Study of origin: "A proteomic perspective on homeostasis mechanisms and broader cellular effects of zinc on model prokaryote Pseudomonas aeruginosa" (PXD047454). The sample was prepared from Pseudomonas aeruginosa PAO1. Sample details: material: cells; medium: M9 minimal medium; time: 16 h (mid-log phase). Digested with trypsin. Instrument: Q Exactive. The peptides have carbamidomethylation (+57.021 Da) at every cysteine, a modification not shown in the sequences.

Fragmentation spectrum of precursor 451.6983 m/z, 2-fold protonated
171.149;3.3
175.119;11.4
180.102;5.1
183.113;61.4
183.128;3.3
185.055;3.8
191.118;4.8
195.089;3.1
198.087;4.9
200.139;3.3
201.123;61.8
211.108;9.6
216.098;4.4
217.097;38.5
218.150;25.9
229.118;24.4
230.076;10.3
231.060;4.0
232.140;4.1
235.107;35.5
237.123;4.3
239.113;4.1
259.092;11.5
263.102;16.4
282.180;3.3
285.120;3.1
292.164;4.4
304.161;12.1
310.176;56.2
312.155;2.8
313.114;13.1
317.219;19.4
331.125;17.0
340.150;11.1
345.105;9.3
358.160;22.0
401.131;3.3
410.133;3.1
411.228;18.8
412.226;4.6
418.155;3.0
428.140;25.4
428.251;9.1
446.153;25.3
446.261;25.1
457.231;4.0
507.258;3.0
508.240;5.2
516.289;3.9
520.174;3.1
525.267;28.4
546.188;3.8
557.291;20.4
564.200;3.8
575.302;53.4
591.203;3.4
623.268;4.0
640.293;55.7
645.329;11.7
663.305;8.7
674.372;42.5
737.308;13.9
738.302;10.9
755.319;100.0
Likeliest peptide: FDDNTYK
Chance of being right: 0.99
Elemental formula: C40H55N9O15
Precursor mass error: +0.3 ppm
Matched intensity: 39%
From protein: DNA gyrase subunit B (gyrB, Q9I7C2)
Residues: 106-112
Species: Pseudomonas aeruginosa
Residues the ladder does not order: Y6-K7
Annotation: 235.107 = a2, 263.102 = b2, 292.164 = y2-H2O, 310.176 = y2, 313.114 = internal DNT-H2O, 331.125 = internal DNT, 345.105 = internal DDN, 411.228 = y3, 446.153 = internal DDNT, 507.258 = y4-H2O, 508.240 = y4-NH3, 525.267 = y4, 623.268 = y5-NH3, 640.293 = y5, 737.308 = y6-H2O, 755.319 = y6